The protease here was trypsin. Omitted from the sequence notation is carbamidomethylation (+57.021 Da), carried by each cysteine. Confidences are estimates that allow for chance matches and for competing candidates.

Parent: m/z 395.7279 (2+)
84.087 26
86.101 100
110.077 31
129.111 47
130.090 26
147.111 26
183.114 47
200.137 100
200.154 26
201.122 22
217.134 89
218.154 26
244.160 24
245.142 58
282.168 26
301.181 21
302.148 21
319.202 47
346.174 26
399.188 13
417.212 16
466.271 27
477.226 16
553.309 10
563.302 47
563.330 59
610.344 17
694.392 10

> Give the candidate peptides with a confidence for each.
1. NLPFTAK: 0.98

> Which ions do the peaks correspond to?
- y1-NH3, 130.09
- y1, 147.11
- a2, 200.14
- y2-NH3, 201.12
- y2, 218.15
- y5++, 282.17
- y3, 319.20
- y4, 466.27
- y5, 563.33

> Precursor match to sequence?
Calculated m/z 395.7265 implies an error of +3.5 ppm.

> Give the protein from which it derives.
Probable nicotinate-nucleotide pyrophosphorylase [carboxylating] (nadC, O25909, Helicobacter pylori), residues 178 to 184.

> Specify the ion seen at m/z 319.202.
m/z 319.202 is y3: the last 3 residues (TAK), charge 1+.

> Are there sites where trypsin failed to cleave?
It has none.